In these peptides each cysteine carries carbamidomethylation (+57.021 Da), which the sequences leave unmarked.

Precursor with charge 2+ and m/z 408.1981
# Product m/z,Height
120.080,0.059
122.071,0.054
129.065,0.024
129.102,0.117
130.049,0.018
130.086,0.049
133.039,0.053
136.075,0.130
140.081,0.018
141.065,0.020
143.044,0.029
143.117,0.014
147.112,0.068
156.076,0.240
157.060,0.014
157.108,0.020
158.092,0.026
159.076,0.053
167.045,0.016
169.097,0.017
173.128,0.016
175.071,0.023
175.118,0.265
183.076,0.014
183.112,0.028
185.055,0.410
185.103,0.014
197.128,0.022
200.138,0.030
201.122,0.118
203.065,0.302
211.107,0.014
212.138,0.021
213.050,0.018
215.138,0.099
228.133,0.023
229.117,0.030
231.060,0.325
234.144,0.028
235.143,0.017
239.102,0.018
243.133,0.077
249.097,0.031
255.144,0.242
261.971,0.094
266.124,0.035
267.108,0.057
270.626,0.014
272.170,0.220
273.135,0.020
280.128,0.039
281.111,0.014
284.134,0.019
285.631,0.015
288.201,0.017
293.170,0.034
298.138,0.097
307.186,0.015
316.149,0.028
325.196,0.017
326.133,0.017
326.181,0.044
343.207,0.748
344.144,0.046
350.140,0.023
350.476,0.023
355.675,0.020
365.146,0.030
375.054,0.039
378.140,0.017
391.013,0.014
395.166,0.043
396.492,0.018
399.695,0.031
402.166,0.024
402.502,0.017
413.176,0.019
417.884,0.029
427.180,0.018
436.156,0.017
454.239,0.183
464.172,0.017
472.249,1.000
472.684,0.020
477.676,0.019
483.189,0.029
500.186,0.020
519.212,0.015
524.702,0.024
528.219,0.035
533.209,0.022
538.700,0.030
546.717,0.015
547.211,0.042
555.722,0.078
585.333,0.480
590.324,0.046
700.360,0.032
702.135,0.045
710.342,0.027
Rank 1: DDLEAPR
Est. probability: 99%
Competing matches: nothing close
Modifications: none | Elemental formula: C33H54N10O14 | Theoretical neutral mass: 814.3821 Da | Precursor mass error: -0.6 ppm | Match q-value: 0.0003 | From protein: Titin (Ttn, A2ASS6) | Order not shown by the fragments: none
Interpreted peaks: 472.249 [y4] | 343.207 [y3] | 585.333 [y5] | 231.060 [b2] | 203.065 [a2] | 175.118 [y1] | 255.144 [y2-NH3] | 272.170 [y2] | 454.239 [y4-H2O] | 201.122 [int DL-CO] | 215.138 [int LE-CO] | 298.138 [int EAP] | 243.133 [int LE] | 344.144 [b3] | 326.181 [y3-NH3] | 280.128 [int EAP-H2O] | 293.170 [y5++] | 700.360 [y6] | 229.117 [int DL] | 316.149 [a3] | 158.092 [y1-NH3] | 157.108 [y1-H2O] | 213.050 [b2-H2O] | 325.196 [y3-H2O] | 326.133 [b3-H2O] | 169.097 [int AP]

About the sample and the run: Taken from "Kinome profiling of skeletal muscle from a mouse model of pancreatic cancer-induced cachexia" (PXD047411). The sample was obtained from Mus musculus. Sample details: strain: C57BL/6J; material: quadriceps muscle; extract: multiplexed kinase inhibitor bead enrichment. For digestion, trypsin was used. Setup: Q Exactive HF, HCD.